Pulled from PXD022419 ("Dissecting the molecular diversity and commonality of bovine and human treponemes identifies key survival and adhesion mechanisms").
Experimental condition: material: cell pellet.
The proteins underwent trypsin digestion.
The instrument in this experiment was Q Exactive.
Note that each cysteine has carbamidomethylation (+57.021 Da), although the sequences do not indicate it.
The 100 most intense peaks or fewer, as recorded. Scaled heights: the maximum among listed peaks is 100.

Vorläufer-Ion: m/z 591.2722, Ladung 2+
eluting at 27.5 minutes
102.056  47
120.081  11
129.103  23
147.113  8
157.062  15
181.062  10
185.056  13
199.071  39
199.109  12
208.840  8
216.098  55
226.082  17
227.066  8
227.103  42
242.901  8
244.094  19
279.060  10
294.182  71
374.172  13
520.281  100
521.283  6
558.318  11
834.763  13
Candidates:
#1 NESETTPEFK, probability 90%
Modifications: none | Molecular formula: C50H76N12O21 | Monoisotopic mass: 1180.5248 Da | Precursor mass error: +4.3 ppm | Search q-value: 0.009 | Observed mass: 1180.530 Da
Ion assignments:
ion	m/z
imm(E)	102.056
imm(F)	120.081
y1-H2O	129.103
y1	147.113
int. TP	199.109
a2	216.098
b2-H2O	226.082
b2-NH3	227.066
int. PE	227.103
b2	244.094
y2	294.182
int. PEF	374.172
y4	520.281
y4 isotope	521.283